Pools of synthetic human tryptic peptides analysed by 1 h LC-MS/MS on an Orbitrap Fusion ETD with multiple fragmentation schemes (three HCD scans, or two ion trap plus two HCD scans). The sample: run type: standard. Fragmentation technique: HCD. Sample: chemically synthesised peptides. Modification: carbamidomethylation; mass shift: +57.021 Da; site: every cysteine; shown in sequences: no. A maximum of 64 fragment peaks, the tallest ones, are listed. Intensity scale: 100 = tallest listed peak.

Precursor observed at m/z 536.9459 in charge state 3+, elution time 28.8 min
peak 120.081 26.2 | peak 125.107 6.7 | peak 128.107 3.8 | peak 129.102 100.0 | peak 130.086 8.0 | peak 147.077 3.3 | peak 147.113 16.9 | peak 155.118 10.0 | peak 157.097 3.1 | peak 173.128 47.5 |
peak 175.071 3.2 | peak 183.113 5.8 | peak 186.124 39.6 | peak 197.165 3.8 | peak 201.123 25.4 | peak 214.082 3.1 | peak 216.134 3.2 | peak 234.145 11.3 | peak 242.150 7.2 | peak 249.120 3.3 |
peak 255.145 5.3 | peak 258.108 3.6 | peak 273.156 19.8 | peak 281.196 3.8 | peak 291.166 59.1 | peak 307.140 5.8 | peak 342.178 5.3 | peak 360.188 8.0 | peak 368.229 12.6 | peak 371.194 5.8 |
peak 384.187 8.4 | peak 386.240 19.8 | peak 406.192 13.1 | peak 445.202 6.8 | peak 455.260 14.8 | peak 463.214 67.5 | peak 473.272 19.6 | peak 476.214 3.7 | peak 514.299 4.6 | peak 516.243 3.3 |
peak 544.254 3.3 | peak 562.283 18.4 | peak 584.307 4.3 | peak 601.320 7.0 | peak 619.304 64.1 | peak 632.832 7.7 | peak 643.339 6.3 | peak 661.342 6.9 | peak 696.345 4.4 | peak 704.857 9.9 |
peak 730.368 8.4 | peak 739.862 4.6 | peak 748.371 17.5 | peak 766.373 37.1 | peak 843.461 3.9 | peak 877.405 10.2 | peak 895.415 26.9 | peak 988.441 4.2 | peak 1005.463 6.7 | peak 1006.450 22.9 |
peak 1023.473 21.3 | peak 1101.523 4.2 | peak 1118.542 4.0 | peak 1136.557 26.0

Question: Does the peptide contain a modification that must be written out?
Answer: No modifications to list.

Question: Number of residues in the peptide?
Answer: 16 residues.

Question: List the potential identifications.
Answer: LSSGKLQEFGVGDGSK
Reliability: 0.99
Lower-ranked matches: nothing close

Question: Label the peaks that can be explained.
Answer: 120.081 is imm F, 129.102 is y1-H2O, 130.086 is y1-NH3, 147.077 is int(SS-CO), 147.113 is y1, 157.097 is int(GV), 173.128 is a2, 175.071 is int(SS), 183.113 is b2-H2O, 186.124 is int(GK), 201.123 is b2, 216.134 is y2-H2O, 234.145 is y2, 242.150 is int(LQ), 258.108 is int(QE), 273.156 is y3-H2O, 291.166 is y3, 360.188 is int(SSGK), 371.194 is int(LQE), 386.240 is int(SGKL), 406.192 is y4, 445.202 is y5-H2O, 455.260 is b5-H2O, 463.214 is y5, 473.272 is b5, 562.283 is y6, 619.304 is y7, 632.832 is y12(2+), 661.342 is y13(2+), 696.345 is y14-NH3(2+), 704.857 is y14(2+), 739.862 is y15-NH3(2+), 748.371 is y15(2+), 766.373 is y8, 843.461 is b8, 877.405 is y9-H2O, 895.415 is y9, 1005.463 is y10-H2O, 1006.450 is y10-NH3, 1023.473 is y10, 1118.542 is y11-H2O, 1136.557 is y11

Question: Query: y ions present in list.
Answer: y1, y2, y3, y4, y5, y6, y7, y8, y9, y10, y11, y12, y13, y14 and y15.

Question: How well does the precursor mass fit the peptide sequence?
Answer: Error +0.2 ppm vs. calculated m/z 536.9458.

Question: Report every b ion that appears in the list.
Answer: b2, b5 and b8.

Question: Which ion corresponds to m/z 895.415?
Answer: The peak at m/z 895.415 is the ion y9, which here means the last 9 residues (EFGVGDGSK), charge 1+.